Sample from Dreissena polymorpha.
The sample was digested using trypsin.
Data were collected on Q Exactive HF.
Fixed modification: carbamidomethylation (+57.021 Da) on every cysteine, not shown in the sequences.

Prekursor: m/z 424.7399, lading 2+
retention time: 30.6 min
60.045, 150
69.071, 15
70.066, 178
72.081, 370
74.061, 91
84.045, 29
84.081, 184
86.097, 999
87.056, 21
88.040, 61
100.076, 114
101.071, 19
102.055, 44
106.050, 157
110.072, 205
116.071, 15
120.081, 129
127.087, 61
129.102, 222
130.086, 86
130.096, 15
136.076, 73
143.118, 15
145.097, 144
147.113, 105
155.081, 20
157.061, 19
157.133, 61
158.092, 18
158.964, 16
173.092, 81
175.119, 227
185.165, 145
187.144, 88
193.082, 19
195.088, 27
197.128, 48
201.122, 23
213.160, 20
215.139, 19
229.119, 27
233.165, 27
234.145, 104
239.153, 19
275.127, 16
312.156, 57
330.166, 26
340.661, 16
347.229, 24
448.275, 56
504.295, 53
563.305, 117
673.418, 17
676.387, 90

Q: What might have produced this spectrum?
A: ATIDTLSK
Conf.: 0.99

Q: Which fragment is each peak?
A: 60.045 = imm S | 74.061 = imm T | 84.081 = imm K-NH3 | 86.097 = imm L/I | 88.040 = imm D | 129.102 = y(1)-H2O | 130.086 = y(1)-NH3 | 145.097 = a(2) | 147.113 = y(1) | 155.081 = b(2)-H2O | 173.092 = b(2) | 234.145 = y(2) | 312.156 = internal-TID-H2O | 330.166 = internal-TID | 347.229 = y(3) | 448.275 = y(4) | 563.305 = y(5) | 676.387 = y(6)

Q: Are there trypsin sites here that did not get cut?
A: No, none.

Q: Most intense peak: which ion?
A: The peak at m/z 86.097 is assigned to imm L/I, which represents the immonium ion of leucine or isoleucine.